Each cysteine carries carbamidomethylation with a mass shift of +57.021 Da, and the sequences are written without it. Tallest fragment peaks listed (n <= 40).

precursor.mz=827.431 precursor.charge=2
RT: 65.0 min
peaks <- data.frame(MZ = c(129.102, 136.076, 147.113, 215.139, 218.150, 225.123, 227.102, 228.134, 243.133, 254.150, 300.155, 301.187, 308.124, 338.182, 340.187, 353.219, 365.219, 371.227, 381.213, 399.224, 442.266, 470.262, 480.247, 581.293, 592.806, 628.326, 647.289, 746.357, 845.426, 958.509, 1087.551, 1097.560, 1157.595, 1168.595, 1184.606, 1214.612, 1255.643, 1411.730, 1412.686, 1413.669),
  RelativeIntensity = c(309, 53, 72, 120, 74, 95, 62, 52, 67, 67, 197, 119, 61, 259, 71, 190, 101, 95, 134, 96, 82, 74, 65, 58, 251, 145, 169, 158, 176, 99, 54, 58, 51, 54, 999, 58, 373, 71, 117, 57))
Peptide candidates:
* ELGVAPEIVVGHDYR | 99%
Mods: none
Molecular formula: C74H116N20O23
Explained intensity: 72%
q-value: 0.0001
Measured neutral mass: 1652.847 Da
Peak labels: [(338.182, "y(2)+"), (647.289, "y(5)+"), (746.357, "y(6)+"), (845.426, "y(7)+"), (958.509, "y(8)+"), (1087.551, "y(9)+"), (1184.606, "y(10)+"), (592.806, "y(10)++"), (1255.643, "y(11)+"), (628.326, "y(11)++"), (1411.730, "y(13)+"), (243.133, "b(2)+"), (300.155, "b(3)+"), (399.224, "b(4)+"), (470.262, "b(5)+"), (225.123, "b(2)-H2O+"), (381.213, "b(4)-H2O+"), (215.139, "a(2)+"), (371.227, "a(4)+"), (442.266, "a(5)+"), (227.102, "internal-PE"), (228.134, "internal-GVA"), (340.187, "internal-PEI"), (136.076, "imm Y")]

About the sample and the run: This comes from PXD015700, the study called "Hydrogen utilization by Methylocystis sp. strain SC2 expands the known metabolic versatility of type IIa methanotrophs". Species: Methylocystis hydrogenophila. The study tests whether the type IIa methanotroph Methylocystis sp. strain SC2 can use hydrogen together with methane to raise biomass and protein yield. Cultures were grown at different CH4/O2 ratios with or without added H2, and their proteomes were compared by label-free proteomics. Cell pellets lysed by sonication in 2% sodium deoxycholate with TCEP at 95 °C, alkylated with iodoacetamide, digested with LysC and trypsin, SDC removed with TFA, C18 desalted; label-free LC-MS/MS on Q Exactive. Conditions of this sample: strain: SC2; material: cells. Cleavage enzyme: trypsin. Instrument | Q Exactive.